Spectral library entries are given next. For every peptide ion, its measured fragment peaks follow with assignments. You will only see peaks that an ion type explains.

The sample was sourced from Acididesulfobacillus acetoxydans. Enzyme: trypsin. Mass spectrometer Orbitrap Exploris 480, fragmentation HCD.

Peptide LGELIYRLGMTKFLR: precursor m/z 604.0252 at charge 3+
102.056 = 103 <Imm-E>, 120.082 = 299 <Imm-F>, 136.077 = 49 <Imm-Y>, 143.119 = 94 <a2>, 171.115 = 111 <b2>,
175.120 = 66 <y1>, 300.158 = 151 <b3>, 547.322 = 82 <y13+++>, 561.338 = 54 <y9++>, 642.873 = 325 <y10++>,
699.413 = 453 <y11++>, 755.954 = 445 <y12++>, 820.471 = 240 <y13++>, 839.988 = 58 <y14-H2O++>, 840.471 = 77 <y14-NH3++>,
840.972 = 92 <y14-NH3++ iso1>, 848.988 = 1000 <y14++>, 852.473 = 60 <y7>
Certainty: firm